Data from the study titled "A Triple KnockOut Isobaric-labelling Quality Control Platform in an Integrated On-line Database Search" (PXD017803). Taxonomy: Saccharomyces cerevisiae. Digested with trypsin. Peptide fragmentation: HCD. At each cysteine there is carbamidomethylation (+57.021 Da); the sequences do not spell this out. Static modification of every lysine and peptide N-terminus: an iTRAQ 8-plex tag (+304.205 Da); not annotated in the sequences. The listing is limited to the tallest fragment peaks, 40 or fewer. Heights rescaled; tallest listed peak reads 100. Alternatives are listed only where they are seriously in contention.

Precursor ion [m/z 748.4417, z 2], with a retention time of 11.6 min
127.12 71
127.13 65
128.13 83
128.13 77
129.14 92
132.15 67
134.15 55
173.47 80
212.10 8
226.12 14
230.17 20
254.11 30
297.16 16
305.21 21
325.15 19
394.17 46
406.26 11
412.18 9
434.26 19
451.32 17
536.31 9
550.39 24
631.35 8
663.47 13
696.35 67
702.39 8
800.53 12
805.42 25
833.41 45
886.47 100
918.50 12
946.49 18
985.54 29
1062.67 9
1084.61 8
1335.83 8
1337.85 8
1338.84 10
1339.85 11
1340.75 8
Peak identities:
  451.32 y1 +K
  550.39 y2 +V
  663.47 y3 +I
  800.53 y4 +H
  434.26 b1 +E
  696.35 b3 +FD
  833.41 b4 +H
  946.49 b5 +I
  406.26 a1
  805.42 a4
  918.50 a5
  305.21 whole tag
Best hit: EFDHIVK
P(correct): 0.99
Modifications: only the fixed ones
Molecular formula: C55[13C]14H110N16[15N]2O18
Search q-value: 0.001
Protein match: Fumarate hydratase, mitochondrial (FUM1, P08417)
Protein positions: 202-208
Protein's organism: Saccharomyces cerevisiae
Measured neutral mass: 1494.869 Da
Stretches of unproven order: F2-D3